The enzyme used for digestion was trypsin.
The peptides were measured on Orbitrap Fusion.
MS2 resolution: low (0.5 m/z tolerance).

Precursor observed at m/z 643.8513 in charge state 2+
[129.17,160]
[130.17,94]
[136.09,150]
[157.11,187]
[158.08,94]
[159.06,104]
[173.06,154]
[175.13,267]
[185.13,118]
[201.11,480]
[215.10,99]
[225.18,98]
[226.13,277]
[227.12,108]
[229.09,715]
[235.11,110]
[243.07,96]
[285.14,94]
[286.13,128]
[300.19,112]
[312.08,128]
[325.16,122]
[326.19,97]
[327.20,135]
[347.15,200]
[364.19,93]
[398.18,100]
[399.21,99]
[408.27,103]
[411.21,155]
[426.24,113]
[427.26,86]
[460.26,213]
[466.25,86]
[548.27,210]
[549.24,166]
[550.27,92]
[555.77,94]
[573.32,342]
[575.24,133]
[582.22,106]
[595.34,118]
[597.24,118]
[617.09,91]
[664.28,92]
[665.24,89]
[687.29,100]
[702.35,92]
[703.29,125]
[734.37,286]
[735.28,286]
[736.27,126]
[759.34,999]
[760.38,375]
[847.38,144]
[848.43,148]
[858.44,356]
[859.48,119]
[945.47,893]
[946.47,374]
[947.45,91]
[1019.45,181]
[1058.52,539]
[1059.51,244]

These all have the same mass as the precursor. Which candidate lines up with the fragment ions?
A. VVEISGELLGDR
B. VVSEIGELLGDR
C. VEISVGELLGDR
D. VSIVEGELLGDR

VEISVGELLGDR, listed as C. The b and y ions that match come to 6 for A, 7 for B, 10 for C and 8 for D.

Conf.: 0.99
Peak identities:
175.13  y1
347.15  y3
460.26  y4
573.32  y5
702.35  y6
759.34  y7
858.44  y8
945.47  y9
1058.52  y10
229.09  b2
157.11  y1-H2O
411.21  b4-H2O
201.11  a2
760.38  y7 13C
859.48  y8 13C
946.47  y9 13C
1059.51  y10 13C